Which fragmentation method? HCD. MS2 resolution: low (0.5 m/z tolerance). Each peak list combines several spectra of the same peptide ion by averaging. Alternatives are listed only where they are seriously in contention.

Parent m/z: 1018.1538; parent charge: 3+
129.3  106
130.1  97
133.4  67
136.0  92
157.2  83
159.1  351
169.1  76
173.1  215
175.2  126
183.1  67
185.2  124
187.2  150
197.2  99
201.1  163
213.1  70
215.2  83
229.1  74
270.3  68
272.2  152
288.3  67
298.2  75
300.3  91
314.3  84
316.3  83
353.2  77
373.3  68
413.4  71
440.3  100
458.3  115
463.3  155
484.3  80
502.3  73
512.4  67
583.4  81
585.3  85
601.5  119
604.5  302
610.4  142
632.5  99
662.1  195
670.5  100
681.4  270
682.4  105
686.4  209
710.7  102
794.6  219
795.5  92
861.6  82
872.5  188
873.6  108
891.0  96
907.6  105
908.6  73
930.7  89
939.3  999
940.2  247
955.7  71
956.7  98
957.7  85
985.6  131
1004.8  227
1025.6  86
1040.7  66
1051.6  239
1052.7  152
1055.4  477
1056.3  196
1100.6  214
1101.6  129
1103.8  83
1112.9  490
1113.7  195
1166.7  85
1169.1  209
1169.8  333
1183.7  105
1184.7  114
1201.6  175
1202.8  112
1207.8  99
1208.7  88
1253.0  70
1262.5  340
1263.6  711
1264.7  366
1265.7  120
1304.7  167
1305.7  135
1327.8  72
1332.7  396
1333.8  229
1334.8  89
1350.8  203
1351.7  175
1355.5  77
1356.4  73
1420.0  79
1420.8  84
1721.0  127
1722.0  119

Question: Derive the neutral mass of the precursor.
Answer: It is 3051.440 Da, since (m/z − 1.00728) × 3 gives that value.

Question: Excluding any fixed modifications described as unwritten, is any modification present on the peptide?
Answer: No modifications to list.

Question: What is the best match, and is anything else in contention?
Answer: RLTEGEWIDTMPSWSPDGSLIAFSSNR (prob. 99%)

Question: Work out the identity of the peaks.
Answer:
* 157.2 = y1-H2O
* 159.1 = immonium W
* 175.2 = y1
* 270.3 = b2
* 272.2 = y2-NH3
* 353.2 = b3-H2O
* 463.3 = y4
* 601.5 = b10++
* 610.4 = y5
* 632.5 = y12++
* 681.4 = y6
* 682.4 = y6 iso1
* 686.4 = b6
* 794.6 = y7
* 795.5 = y7 iso1
* 872.5 = b7
* 873.6 = b7 iso1
* 907.6 = y8
* 908.6 = y8 iso1
* 985.6 = b8
* 1025.6 = y19-H2O++
* 1051.6 = y10
* 1052.7 = y10 iso1
* 1100.6 = b9
* 1101.6 = b9 iso1
* 1166.7 = y11
* 1183.7 = b10-H2O
* 1201.6 = b10
* 1202.8 = b10 iso1
* 1263.6 = y12
* 1264.7 = y12 iso1
* 1304.7 = a11
* 1332.7 = b11
* 1333.8 = b11 iso1
* 1350.8 = y13
* 1351.7 = y13 iso1
* 1721.0 = y16
* 1722.0 = y16 iso1

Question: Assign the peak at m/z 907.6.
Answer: m/z 907.6 is due to y8, that is, the last 8 residues (LIAFSSNR), charge 1+.

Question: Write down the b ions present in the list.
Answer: b2, b6, b7, b8, b9, b10 and b11.

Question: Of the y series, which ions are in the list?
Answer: y1, y4, y5, y6, y7, y8, y10, y11, y12, y13 and y16.